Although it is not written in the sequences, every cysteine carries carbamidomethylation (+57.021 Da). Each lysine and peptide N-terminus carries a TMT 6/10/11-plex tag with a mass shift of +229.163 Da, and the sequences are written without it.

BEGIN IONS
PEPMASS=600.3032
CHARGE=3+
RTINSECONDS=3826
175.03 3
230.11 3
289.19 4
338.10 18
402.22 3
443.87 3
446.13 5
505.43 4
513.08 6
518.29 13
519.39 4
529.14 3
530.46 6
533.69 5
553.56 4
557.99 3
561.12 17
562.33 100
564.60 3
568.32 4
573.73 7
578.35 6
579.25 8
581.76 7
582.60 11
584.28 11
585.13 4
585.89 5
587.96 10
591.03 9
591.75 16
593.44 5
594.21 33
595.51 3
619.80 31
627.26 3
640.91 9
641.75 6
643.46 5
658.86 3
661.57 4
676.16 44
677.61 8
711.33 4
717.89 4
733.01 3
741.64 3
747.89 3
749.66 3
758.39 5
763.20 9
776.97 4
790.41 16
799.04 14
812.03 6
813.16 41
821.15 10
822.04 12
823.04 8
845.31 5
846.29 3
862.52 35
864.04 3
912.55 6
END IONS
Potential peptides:
- SEDDGGFSTRPFVR (0.99)
PTMs: only the fixed ones
Precursor mass error: +1.6 ppm
Bonds covered: 8 of 13
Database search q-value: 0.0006
Order not shown by the fragments: S1-E2, S8-R10, P11-F12
Annotation:
175.03: y1
289.19: a1
446.13: b2
505.43: y8++
518.29: y4
519.39: y4 iso1
561.12: b3
562.33: y10++
594.21: prec-H2O+++
619.80: y11++
676.16: b4
677.61: y12++
763.20: b12++
790.41: b6
813.16: b13++
862.52: y7

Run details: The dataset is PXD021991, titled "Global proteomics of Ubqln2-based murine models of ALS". Species listed for the study: Homo sapiens and Mus musculus. The sample: material: hippocampus; tmt channels: Ubqln2 knockout and wild type littermates mixed; method: TMT10-plex SPS-MS3, Orbitrap Fusion; fraction: 10. Protein cleavage by trypsin. Precursor fragmentation: CID. MS2 resolution: low (0.5 m/z tolerance).